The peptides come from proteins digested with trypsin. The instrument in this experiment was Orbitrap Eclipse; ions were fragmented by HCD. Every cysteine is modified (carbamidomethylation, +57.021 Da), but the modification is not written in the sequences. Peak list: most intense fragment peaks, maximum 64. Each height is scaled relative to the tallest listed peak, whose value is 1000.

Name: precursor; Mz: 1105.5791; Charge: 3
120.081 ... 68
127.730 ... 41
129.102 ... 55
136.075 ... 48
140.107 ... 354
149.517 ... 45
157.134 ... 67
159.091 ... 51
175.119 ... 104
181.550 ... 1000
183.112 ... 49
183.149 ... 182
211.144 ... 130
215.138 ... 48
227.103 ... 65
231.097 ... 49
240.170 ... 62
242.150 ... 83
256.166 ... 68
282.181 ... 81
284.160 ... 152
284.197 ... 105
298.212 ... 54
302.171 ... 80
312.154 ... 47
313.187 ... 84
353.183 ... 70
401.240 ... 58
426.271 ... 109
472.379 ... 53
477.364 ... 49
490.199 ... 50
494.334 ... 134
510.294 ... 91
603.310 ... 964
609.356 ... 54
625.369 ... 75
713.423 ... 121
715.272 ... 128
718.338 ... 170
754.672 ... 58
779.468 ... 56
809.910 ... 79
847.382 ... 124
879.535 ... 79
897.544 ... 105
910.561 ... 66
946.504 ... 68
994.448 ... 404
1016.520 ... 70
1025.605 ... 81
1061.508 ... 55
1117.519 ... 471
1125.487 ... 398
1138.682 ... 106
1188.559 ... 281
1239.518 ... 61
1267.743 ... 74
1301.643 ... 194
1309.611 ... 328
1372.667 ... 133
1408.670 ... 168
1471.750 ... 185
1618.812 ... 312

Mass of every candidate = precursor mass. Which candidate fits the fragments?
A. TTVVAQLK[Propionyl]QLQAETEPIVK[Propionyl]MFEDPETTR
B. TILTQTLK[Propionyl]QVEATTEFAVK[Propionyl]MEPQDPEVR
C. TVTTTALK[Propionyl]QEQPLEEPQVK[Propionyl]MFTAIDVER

A
b and y ions matched: 17 for A, 2 for B and 2 for C.

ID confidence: probable, 90%
Peak labels: F immonium 120.081; y1 175.119; PI-28 internal 183.149; PI internal 211.144; EP internal 227.103; ET internal 231.097; QL internal 242.150; b3-18 284.160; VK[Propionyl] internal 284.197; LK[Propionyl] internal 298.212; b3 302.171; K[Propionyl]Q internal 313.187; b4 401.240; QLK[Propionyl] internal 426.271; PIVK[Propionyl] internal 494.334; y5 603.310; b11-17(2+) 625.369; b7 713.423; y6 718.338; y13(2+) 809.910; y7 847.382; b8-18 879.535; b8 897.544; y8 994.448; b9 1025.605; y9 1125.487; b10 1138.682; y21(2+) 1301.643; y10 1309.611; y11 1408.670; y13 1618.812